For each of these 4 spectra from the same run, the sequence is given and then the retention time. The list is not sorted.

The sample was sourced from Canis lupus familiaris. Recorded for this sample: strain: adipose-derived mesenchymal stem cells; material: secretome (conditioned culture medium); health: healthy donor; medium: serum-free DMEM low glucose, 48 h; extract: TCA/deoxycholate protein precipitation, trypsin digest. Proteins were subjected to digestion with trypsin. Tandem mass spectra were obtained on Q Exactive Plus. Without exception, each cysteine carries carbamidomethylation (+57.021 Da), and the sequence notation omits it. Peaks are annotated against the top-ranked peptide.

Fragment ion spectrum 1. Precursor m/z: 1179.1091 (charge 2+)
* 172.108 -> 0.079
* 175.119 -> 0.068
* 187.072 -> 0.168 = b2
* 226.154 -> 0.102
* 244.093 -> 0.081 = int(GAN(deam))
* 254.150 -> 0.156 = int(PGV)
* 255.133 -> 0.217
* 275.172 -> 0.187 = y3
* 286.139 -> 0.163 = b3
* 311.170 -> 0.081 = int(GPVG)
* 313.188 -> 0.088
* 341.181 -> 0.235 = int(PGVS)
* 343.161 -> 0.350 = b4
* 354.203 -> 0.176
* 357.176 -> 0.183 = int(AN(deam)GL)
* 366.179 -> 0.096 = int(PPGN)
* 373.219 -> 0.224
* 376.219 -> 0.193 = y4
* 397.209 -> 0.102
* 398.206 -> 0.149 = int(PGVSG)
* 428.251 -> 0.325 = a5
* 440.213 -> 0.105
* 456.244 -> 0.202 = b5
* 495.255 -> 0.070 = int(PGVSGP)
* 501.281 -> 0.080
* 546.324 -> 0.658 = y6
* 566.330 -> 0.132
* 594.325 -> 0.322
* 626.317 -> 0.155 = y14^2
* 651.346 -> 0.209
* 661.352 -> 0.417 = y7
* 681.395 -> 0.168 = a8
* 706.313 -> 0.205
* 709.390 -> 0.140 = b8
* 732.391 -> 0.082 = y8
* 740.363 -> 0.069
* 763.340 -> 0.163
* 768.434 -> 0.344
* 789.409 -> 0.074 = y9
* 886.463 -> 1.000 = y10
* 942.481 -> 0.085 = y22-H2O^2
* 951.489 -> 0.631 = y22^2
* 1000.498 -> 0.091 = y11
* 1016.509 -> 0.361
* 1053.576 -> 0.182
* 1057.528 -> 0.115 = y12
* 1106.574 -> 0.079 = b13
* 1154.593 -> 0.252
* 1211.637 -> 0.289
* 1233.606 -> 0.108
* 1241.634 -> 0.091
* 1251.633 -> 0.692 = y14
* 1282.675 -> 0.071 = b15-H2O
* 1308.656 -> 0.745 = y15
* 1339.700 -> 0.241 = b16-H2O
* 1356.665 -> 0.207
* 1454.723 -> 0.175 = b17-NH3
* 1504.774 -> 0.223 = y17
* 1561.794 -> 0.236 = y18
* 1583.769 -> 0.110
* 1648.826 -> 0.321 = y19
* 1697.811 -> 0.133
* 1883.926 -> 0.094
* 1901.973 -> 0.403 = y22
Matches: {"GEVGLPGVSGPVGPPGNPGAN(deam)GLTGAK": "99%"}
tR = 46.5 min

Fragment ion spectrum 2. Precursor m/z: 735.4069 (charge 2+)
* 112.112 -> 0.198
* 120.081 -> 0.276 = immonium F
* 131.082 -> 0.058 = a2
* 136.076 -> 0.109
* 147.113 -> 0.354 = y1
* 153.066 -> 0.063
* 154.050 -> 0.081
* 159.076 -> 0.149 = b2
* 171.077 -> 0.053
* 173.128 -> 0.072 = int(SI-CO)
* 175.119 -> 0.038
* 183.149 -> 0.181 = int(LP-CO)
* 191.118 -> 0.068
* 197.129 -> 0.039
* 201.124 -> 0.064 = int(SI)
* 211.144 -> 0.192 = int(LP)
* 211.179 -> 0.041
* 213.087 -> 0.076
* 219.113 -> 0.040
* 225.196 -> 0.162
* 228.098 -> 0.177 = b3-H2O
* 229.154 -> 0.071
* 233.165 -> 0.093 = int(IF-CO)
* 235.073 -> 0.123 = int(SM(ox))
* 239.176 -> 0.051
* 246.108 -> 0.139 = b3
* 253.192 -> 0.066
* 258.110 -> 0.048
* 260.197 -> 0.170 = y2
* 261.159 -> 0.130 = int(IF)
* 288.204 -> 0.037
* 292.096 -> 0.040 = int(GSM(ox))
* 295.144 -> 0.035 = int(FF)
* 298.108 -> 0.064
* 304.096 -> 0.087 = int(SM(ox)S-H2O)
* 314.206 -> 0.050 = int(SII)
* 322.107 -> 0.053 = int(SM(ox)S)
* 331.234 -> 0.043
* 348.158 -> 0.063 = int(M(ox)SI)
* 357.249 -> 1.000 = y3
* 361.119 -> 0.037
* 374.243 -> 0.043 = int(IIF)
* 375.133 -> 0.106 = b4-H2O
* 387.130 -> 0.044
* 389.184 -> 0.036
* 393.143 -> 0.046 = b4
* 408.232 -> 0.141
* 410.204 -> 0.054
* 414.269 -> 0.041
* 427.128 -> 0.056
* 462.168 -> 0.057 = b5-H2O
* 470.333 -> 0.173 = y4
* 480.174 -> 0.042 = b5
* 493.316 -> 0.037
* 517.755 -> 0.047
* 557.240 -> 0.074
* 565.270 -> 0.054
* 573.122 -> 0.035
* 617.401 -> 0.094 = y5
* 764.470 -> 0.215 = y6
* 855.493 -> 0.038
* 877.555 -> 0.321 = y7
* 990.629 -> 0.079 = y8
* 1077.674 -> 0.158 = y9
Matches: {"TGSM(ox)SIIFFLPLK": "99%"}
tR = 52.9 min

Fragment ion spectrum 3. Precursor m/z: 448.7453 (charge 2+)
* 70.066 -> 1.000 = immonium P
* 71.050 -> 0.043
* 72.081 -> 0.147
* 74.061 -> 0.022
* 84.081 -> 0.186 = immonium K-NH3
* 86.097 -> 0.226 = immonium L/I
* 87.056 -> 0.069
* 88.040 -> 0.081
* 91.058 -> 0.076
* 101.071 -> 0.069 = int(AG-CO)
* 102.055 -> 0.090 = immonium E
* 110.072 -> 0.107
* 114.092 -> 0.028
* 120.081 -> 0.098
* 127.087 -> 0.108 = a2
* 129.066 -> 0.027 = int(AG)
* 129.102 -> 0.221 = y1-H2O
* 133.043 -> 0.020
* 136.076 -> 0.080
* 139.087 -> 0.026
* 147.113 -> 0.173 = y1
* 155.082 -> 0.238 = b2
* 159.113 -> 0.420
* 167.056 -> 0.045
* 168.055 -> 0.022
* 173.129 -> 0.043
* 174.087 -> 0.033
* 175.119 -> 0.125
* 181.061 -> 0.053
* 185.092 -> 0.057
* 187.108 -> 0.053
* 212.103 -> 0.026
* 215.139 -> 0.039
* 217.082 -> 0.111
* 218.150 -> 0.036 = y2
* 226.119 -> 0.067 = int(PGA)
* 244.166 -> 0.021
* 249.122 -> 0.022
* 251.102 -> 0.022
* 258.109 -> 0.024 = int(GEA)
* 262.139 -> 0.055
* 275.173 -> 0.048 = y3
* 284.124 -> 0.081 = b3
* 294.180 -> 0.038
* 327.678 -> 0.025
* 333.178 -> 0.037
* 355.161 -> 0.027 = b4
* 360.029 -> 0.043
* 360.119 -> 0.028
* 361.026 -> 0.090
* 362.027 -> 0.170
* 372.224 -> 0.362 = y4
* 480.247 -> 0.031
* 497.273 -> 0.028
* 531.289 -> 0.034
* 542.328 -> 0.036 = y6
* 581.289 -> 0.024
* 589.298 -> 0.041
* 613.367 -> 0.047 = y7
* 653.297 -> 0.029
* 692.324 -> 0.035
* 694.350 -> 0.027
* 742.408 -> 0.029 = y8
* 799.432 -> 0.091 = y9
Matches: {"PGEAGLPGAK": "99%"}
tR = 19.7 min

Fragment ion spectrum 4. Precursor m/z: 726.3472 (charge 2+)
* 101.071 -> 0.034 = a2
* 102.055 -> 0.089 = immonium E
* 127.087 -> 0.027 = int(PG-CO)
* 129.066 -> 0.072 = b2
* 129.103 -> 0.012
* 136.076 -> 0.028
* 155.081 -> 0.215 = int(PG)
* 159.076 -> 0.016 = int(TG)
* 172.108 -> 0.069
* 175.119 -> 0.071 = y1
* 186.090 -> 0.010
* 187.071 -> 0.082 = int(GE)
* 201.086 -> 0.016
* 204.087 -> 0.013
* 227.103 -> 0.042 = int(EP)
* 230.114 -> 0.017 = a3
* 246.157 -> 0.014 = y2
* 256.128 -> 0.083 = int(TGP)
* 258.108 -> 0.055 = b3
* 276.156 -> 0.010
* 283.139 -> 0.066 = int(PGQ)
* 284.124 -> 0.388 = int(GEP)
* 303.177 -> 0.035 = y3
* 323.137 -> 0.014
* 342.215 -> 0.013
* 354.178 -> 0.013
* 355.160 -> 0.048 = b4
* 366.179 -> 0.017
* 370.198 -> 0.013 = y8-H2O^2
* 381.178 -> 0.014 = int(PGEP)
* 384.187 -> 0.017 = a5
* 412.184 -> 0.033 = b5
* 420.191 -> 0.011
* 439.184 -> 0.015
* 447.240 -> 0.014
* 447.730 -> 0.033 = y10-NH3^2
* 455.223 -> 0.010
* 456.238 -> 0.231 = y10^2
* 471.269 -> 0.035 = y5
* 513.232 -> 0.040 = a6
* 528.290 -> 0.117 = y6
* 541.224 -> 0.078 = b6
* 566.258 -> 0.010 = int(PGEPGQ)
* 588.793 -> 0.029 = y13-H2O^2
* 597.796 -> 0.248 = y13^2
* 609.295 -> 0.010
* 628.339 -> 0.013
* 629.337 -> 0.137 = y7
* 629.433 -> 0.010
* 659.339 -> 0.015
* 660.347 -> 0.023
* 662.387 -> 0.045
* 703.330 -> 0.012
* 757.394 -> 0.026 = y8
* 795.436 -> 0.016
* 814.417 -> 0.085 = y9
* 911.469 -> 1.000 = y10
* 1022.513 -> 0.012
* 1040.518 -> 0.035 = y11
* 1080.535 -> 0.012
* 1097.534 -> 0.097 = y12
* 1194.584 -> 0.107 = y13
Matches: {"AGEPGEPGQTGPAGAR": "99%"}
tR = 16.7 min